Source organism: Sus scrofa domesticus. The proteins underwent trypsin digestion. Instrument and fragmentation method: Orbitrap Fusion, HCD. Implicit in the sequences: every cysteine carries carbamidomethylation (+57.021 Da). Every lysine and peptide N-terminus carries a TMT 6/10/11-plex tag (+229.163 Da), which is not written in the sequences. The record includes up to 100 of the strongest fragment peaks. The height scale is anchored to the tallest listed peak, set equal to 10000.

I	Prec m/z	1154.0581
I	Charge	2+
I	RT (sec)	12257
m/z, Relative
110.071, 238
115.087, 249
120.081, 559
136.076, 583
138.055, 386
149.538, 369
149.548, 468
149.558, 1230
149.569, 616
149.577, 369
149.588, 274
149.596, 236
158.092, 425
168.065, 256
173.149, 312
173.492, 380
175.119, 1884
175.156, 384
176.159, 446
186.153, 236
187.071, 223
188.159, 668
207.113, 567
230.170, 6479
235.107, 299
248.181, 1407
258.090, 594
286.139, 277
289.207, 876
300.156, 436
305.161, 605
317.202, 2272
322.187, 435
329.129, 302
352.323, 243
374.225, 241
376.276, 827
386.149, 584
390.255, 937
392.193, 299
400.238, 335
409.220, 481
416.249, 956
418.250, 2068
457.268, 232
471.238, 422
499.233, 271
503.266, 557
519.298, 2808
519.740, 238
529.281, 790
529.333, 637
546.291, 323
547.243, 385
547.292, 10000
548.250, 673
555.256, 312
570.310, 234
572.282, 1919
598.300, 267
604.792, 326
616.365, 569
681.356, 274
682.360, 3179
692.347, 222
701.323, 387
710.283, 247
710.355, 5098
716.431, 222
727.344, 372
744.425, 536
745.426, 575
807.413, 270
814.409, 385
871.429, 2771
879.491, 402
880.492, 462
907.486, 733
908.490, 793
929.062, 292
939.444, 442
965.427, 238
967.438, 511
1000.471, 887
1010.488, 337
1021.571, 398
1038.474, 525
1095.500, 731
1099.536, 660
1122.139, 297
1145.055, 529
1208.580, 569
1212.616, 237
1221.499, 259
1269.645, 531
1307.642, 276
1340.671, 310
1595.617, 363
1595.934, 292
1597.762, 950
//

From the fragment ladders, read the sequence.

The precursor at m/z 1154.0581, charge 2+, has a neutral mass of 2306.102 Da.

y series (read from the C-terminus; start 19.018, water plus a proton):
y1 175.119: +156.101 = R
y2 322.187: +147.068 = F
y3 409.220: +87.033 = S
y4 572.282: +163.062 = Y
y5 701.323: +129.041 = E
y6 814.409: +113.086 = L/I
y7 871.429: +57.020 = G
y8 1000.471: +129.042 = E
y9 1099.536: +99.065 = V
y10 1212.616: +113.080 = L/I
y11 1269.645: +57.029 = G
y12 1340.671: +71.026 = A
y14 1597.762: +257.091 = a gap that may be C(+57.02) + P, or E + Q (this step gives no order)
Taking the last y ion from MH+ leaves 709.35 = residues not identified by this step

b series, N-terminal end first, starting from the mass of a proton (1.007):
b1 317.202: +316.195 = S with the terminal +229.16
b2 418.250: +101.048 = T
b3 547.292: +129.042 = E
b4 710.355: +163.063 = Y
b5 807.413: +97.058 = P
b6 967.438: +160.025 = C(+57.02)
b7 1038.474: +71.036 = A
b8 1095.500: +57.026 = G
b9 1208.580: +113.080 = L/I
b10 1307.642: +99.062 = V

The peptide STEYPCAGLVEGLEYSFR is the match, with a theoretical mass of 2306.109 Da. Caveat: nothing in these steps tells L from I.

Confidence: confident
Annotation: 175.119 [y(1)], 322.187 [y(2)], 409.220 [y(3)], 572.282 [y(4)], 701.323 [y(5)], 814.409 [y(6)], 871.429 [y(7)], 1000.471 [y(8)], 1099.536 [y(9)], 1212.616 [y(10)], 1269.645 [y(11)], 1340.671 [y(12)], 1597.762 [y(14)], 317.202 [b(1)], 418.250 [b(2)], 547.292 [b(3)], 710.355 [b(4)], 807.413 [b(5)], 967.438 [b(6)], 1038.474 [b(7)], 1095.500 [b(8)], 1208.580 [b(9)], 1307.642 [b(10)], 158.092 [y(1)-17], 305.161 [y(2)-17], 392.193 [y(3)-17], 555.256 [y(4)-17], 598.300 [y(10)-17^2+], 400.238 [b(2)-18], 529.281 [b(3)-18], 692.347 [b(4)-18], 289.207 [a(1)], 390.255 [a(2)], 519.298 [a(3)], 682.360 [a(4)], 939.444 [a(6)], 1145.055 [p-18^2+], 187.071 [EG internal], 207.113 [SF-28 internal], 235.107 [SF internal], 258.090 [PC internal], 286.139 [VEG internal], 300.156 [EGL internal], 329.129 [PCA internal], 386.149 [PCAG internal], 499.233 [PCAGL internal], 120.081 [imm F], 136.076 [imm Y], 230.170 [cleaved tag]